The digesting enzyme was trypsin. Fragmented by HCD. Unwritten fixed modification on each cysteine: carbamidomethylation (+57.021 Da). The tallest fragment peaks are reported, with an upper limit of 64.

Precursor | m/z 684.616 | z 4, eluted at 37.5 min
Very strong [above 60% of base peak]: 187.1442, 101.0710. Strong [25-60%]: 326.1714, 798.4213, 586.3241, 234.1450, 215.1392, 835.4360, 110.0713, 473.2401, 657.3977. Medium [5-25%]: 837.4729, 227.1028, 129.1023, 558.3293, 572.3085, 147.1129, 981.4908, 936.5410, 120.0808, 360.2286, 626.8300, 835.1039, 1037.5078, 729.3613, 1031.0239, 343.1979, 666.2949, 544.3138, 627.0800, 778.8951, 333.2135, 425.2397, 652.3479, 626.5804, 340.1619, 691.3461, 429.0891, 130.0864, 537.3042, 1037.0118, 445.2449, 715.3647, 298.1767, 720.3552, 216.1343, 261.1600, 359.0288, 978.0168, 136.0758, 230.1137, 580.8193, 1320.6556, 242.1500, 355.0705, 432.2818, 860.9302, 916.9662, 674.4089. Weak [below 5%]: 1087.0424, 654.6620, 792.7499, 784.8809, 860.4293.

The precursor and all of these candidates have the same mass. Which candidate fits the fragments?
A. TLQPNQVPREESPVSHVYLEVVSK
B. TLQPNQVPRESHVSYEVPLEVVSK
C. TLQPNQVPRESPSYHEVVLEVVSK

A, sequence TLQPNQVPREESPVSHVYLEVVSK.

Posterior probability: 99%
Fragment ions: 101.0710 (imm. Q), 110.0713 (imm. H), 129.1023 (y1-H2O), 130.0864 (y1-NH3), 136.0758 (imm. Y), 147.1129 (y1), 187.1442 (a2), 215.1392 (b2), 216.1343 (y2-H2O), 234.1450 (y2), 242.1500 (internal LQ), 326.1714 (b3-NH3), 333.2135 (y3), 340.1619 (internal QPN), 343.1979 (b3), 432.2818 (y4), 537.3042 (y9^2), 572.3085 (y10-NH3^2), 580.8193 (y10^2), 652.3479 (y17^3), 674.4089 (y6), 798.4213 (y21^3), 837.4729 (y7), 936.5410 (y8), 978.0168 (y17^2)